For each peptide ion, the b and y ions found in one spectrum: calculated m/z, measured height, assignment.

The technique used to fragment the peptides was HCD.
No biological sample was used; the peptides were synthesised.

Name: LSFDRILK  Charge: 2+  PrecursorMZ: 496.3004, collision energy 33
* 147.113 270 y1
* 201.123 180 b2
* 260.197 80 y2
* 265.195 10 y4++
* 310.164 20 b5++
* 366.706 10 b6++
* 373.281 20 y3
* 396.242 150 y6++
* 439.758 330 y7++
* 463.219 10 b4
* 529.382 150 y4
* 619.320 220 b5
* 644.409 200 y5
* 732.404 280 b6
* 791.477 649 y6
* 845.488 200 b7
* 878.509 999 y7

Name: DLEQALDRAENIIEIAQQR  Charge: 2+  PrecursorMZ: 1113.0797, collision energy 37
* 175.119 380 y1
* 229.118 220 b2
* 303.178 90 y2
* 358.161 110 b3
* 431.236 70 y3
* 486.219 90 b4
* 502.273 200 y4
* 557.257 160 b5
* 571.278 50 b10++
* 615.357 370 y5
* 628.299 70 b11++
* 670.341 50 b6
* 684.841 60 b12++
* 720.900 999 y12++
* 744.400 180 y6
* 778.413 30 y13++
* 834.955 50 y14++
* 857.484 220 y7
* 870.474 60 y15++
* 934.503 230 y16++
* 941.469 100 b8
* 970.568 100 y8
* 999.024 50 y17++
* 1055.566 629 y18++
* 1084.611 200 y9
* 1141.548 120 b10
* 1213.654 100 y10
* 1255.591 180 b11
* 1284.691 260 y11
* 1368.675 130 b12
* 1481.759 50 b13
* 1610.802 240 b14
* 1723.886 80 b15
* 1922.982 30 b17

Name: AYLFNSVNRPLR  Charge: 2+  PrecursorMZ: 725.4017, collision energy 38
* 175.119 460 y1
* 235.108 999 b2
* 288.203 10 y2
* 348.192 310 b3
* 377.738 20 y6++
* 385.256 320 y3
* 421.254 50 y7++
* 478.275 50 y8++
* 495.260 30 b4
* 541.357 30 y4
* 551.809 100 y9++
* 608.352 160 y10++
* 655.400 30 y5
* 689.883 100 y11++
* 696.335 20 b6
* 754.468 20 y6
* 841.500 50 y7
* 955.543 70 y8
* 1065.548 60 b9
* 1102.612 80 y9
* 1162.600 10 b10
* 1215.696 30 y10
* 1275.684 50 b11